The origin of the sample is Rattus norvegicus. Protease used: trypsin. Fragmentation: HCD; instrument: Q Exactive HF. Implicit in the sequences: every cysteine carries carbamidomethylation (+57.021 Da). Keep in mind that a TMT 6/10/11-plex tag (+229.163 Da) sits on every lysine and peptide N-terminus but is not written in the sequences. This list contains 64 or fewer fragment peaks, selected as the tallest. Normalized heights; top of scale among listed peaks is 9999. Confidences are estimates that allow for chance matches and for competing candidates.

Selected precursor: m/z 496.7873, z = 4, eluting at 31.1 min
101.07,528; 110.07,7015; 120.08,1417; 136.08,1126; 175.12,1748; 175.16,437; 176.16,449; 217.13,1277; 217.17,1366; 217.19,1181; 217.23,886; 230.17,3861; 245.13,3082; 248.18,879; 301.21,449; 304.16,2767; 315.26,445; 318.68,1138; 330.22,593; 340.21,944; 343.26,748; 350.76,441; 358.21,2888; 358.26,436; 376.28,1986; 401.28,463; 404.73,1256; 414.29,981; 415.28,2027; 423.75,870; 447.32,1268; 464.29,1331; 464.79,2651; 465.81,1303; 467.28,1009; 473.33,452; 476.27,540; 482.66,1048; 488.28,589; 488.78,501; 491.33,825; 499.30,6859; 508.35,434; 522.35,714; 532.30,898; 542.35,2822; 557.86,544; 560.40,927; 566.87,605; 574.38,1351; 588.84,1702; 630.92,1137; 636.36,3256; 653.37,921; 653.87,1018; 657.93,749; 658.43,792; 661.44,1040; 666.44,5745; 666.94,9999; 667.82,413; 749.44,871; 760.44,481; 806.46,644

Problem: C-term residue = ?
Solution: Arginine, R.

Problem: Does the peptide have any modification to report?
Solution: Nope.

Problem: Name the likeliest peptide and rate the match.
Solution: {"AIQHEISSLKDER": "high"}

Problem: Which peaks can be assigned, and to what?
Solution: 101.07 imm. Q; 110.07 imm. H; 175.12 y1; 230.17 whole tag; 301.21 b1; 304.16 y2; 340.21 b4++; 404.73 b5++; 414.29 b2; 532.30 y7++; 542.35 b3; 588.84 y8++; 653.37 y9++; 653.87 y9++ M+1

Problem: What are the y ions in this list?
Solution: y1, y2, y7, y8 and y9.

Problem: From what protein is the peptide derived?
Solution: Plectin (Plec, A0ABK0M7E3), residues 70 to 82.